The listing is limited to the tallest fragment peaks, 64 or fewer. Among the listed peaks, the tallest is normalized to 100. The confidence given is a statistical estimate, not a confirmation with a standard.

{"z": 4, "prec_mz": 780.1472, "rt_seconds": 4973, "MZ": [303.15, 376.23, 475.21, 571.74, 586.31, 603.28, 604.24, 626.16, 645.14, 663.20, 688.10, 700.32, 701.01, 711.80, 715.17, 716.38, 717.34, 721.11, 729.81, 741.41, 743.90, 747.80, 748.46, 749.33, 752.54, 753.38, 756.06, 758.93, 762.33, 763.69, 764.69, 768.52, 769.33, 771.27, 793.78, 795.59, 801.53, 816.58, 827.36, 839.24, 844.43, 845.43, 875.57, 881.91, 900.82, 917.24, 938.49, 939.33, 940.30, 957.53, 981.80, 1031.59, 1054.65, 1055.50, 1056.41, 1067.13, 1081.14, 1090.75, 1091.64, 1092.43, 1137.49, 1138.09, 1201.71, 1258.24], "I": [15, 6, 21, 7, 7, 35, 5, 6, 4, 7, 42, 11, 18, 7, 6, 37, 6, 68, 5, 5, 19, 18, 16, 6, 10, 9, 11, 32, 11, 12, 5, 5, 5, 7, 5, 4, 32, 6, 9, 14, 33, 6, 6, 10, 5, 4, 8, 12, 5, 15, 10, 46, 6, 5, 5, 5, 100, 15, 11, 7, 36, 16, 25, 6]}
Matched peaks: 303.15 (y2+ +QR), 475.21 (y4+ +GD), 603.28 (y5+ +Q), 716.38 (y6+ +L), 844.43 (y7+ +Q), 957.53 (y8+ +I), 816.58 (y14++), 743.90 (b11++), 938.49 (b14++ +PEY), 1031.59 (b16++ +GE), 688.10 (b16+++), 1081.14 (b17++ +V), 721.11 (b17+++), 1137.49 (b18++ +I), 1201.71 (b19++ +Q), 801.53 (b19+++), 1258.24 (b20++ +L), 839.24 (b20+++), 881.91 (b21+++ +Q), 939.33 (b23+++ +GD), 981.80 (b24+++ +Q), 586.31 (y5-NH3+), 827.36 (y7-NH3+), 758.93 (b18+++ or y13-H2O++), 604.24 (y5+ isotope), 717.34 (y6+ isotope), 845.43 (y7+ isotope)
Call: K(tmt)FAC(cam)NGTVIEHPEYGEVIQLQGDQR
How sure: 0.90
Also possible: (tmt)-KFAC(cam)NGTVIEHPEYGEVIQLQGDQR (0.10)
Positional isomers that this scan does not fully resolve.
Modifications: a TMT 6/10/11-plex tag on K1 and carbamidomethylation on C4 | Error: +1.4 ppm | Matched intensity: 69% | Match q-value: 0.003 | Measured neutral mass: 3116.560 Da | Residues whose order the peaks leave open: K1-H11, P12-Y14, G15-E16, G22-D23

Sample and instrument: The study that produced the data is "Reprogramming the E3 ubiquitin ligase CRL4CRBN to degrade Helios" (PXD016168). The sample was obtained from Homo sapiens. Sample conditions: run type: fraction series; strain: Jurkat; material: cells; health: T-cell acute lymphoblastic leukemia cell line; time: 4 hours; tmt channels: vehicle (DMSO) x3, ALV1 1 µM, ALV2 1 µM; fraction: 4. The digestion used trypsin. MS instrument: Orbitrap Fusion Lumos | fragmentation: CID. MS2 resolution: low (0.5 m/z tolerance).